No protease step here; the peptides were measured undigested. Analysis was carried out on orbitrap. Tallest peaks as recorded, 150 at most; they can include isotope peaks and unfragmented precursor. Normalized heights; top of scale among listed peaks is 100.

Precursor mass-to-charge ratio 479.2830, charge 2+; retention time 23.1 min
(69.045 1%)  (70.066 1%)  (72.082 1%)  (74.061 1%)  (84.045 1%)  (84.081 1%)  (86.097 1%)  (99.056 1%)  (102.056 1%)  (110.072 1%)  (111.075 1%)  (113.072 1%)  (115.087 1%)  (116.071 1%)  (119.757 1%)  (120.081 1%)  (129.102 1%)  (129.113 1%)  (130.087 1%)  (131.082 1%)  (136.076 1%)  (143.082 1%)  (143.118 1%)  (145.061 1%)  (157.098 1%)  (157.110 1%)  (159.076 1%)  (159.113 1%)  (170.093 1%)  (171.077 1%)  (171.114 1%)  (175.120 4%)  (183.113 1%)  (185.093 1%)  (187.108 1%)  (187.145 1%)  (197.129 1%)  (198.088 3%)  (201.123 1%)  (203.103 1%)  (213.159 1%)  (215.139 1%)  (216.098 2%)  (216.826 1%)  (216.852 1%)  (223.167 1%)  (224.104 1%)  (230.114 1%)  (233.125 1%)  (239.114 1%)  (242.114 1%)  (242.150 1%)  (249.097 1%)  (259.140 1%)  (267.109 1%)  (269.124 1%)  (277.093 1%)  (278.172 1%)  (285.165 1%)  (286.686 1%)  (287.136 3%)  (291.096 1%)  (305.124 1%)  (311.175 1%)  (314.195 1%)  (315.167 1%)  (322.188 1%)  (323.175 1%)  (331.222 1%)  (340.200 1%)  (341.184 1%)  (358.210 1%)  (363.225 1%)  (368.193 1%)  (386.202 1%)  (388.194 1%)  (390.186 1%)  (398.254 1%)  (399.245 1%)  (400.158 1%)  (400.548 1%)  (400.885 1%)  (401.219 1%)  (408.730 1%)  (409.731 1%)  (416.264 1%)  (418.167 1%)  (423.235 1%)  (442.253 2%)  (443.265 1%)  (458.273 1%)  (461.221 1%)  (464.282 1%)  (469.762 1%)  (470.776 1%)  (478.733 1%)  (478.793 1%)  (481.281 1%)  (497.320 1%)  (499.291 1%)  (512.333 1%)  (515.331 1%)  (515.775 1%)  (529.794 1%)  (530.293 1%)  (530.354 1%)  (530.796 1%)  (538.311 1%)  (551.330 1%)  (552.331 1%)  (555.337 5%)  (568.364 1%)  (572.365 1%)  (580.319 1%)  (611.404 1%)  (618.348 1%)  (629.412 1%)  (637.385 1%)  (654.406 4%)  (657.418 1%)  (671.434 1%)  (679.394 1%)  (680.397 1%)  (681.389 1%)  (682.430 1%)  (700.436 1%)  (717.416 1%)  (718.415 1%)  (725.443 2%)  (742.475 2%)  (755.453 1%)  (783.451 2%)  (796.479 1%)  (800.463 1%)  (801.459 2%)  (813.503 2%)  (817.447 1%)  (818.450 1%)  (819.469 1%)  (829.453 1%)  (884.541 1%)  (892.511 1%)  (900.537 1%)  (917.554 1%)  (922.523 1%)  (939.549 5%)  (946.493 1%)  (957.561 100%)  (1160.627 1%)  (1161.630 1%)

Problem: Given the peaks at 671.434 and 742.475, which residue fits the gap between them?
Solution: The difference is 71.041, which corresponds to alanine (A), residue mass 71.037.

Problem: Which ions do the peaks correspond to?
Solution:
72.082  Imm-V
84.045  Imm-Q-NH3
86.097  Imm-L/I
129.113  Imm-R
145.061  b_2
157.110  y_1-H2O
175.120  y_1
198.088  b_3-H2O
216.098  b_3
230.114  int(SAA)
242.150  int(AAV)
259.140  a_4
269.124  b_4-H2O
278.172  y_4-NH3^2
286.686  y_4^2
287.136  b_4
314.195  y_2-NH3
331.222  y_2
358.210  a_5
363.225  y_6-NH3^2
368.193  b_5-H2O
386.202  b_5
398.254  int(LQR)
442.253  y_3-NH3
470.776  prec-NH3^2
481.281  b_6-H2O
497.320  int(VLQR)
499.291  b_6
555.337  y_4-NH3
572.365  y_4
654.406  y_5-NH3
671.434  y_5
725.443  y_6-NH3
742.475  y_6
755.453  a_8
783.451  b_8
796.479  y_7-NH3
813.503  y_7
900.537  y_8
957.561  prec

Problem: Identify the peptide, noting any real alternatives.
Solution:
1) GSAAVLQRR, very high